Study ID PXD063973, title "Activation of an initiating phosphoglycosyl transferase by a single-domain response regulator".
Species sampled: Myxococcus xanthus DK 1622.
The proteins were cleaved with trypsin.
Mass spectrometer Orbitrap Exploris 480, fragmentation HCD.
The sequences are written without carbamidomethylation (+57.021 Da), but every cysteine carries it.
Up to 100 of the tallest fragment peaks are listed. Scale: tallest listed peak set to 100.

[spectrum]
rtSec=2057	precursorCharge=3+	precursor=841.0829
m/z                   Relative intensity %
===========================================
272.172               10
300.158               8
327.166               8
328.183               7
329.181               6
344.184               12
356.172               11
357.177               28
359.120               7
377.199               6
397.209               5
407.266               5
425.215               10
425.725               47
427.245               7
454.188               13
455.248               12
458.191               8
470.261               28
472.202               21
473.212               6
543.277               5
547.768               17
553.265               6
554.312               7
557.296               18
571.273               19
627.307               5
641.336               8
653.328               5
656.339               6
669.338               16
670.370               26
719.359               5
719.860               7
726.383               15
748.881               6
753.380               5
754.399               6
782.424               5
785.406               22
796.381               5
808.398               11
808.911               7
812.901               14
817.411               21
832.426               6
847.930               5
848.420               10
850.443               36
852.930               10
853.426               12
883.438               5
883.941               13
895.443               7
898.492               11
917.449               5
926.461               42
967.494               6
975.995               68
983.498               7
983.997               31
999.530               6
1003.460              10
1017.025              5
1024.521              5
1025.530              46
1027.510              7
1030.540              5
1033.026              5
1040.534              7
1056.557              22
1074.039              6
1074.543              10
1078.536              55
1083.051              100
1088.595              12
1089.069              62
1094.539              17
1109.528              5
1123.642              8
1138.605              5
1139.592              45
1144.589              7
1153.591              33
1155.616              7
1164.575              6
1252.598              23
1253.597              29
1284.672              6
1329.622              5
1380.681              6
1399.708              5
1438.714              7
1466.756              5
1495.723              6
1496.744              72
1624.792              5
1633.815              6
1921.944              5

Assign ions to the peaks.
300.16 = internal-ALD; 329.18 = a4; 356.17 = internal-FAH; 357.18 = b4; 454.19 = b5-H2O; 470.26 = y4; 472.20 = b5; 543.28 = a6; 553.27 = b6-H2O; 557.30 = y5; 571.27 = b6; 670.37 = y6; 748.88 = y14 2+; 785.41 = y7; 808.40 = y15-H2O 2+; 817.41 = b8; 852.93 = y16 2+; 853.43 = y16 2+ isotope; 898.49 = y8; 917.45 = b18-H2O 2+; 926.46 = y17 2+; 967.49 = y18-NH3 2+; 976.00 = y18 2+; 999.53 = y9; 1017.03 = y19-NH3 2+; 1025.53 = y19 2+; 1056.56 = y10; 1074.04 = y20-H2O 2+; 1074.54 = y20-NH3 2+; 1083.05 = y20 2+; 1138.61 = y11-NH3; 1139.59 = y21 2+; 1155.62 = y11; 1284.67 = y12; 1399.71 = y13; 1496.74 = y14; 1633.82 = y15

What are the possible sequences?
DGALDVVFAHPDEVGTLDLSPEPK [99%]

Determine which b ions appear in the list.
b4, b5, b6 and b8.

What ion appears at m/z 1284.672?
At m/z 1284.672: y12, corresponding to the last 12 residues (EVGTLDLSPEPK), charge 1+.